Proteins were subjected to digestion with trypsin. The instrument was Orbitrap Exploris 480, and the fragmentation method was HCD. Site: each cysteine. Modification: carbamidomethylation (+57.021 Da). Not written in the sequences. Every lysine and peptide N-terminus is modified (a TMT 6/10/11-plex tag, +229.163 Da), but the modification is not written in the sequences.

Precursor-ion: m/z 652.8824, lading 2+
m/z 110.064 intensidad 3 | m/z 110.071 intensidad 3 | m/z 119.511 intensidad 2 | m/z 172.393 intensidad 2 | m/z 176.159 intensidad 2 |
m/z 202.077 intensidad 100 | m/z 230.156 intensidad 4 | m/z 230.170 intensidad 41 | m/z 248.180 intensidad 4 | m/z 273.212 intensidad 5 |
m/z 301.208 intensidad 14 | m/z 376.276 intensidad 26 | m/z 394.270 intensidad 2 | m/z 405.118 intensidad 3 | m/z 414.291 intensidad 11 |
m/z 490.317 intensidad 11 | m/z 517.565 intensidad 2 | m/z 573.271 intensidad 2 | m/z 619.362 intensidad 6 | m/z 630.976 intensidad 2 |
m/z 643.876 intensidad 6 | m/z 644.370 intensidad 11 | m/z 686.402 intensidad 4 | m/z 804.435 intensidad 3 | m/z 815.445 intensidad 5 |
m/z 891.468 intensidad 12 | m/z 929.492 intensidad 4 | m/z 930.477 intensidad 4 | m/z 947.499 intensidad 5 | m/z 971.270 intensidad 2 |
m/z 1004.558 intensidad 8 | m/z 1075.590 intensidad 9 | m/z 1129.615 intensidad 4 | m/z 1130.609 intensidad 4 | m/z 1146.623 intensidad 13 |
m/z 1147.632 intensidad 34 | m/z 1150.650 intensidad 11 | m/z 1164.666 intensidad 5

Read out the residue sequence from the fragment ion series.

The precursor ion at m/z 652.8824 carries charge 2+, so its neutral mass is 1303.750 Da.

Series: y; read from: C-terminus; start: water plus a proton (19.018):
y1 376.276: +357.258 = K(+229.16)
y2 490.317: +114.041 = N
y3 619.362: +129.045 = E
y5 804.435: +185.073 = perhaps A + N, or G + Q (order unknown)
y6 891.468: +87.033 = S
y7 1004.558: +113.090 = L/I
Last y ion to whole peptide (MH+): 300.20 = A with the terminal +229.16

b series, N-terminal end first, starting from the mass of a proton (1.007):
b1 301.208: +300.201 = A with the terminal +229.16
b2 414.291: +113.083 = L/I
b 686.402: +272.111 = unidentified residues
b 815.445: +129.043 = E
b 929.492: +114.047 = N
Remaining mass between the last b ion and MH+ - H2O: 357.25 = K(+229.16)

That gives ALS<gap 185.073>ENK; these steps do not settle the rest. Mass does not tell L from I, so L stands for either.

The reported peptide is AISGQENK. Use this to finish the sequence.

185.073: GQ, 185.080 by calculation
Peptide mass: 1303.750 Da (calculated).

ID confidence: 0.99
Peak labels: 230.170 intact tag, 376.276 y1, 301.208 b1, 891.468 y6, 644.370 precursor-NH3(2+), 414.291 b2, 490.317 y2, 1004.558 y7, 619.362 y3, 643.876 precursor-H2O(2+), 273.212 a1, 815.445 b6, 686.402 b5, 929.492 b7, 804.435 y5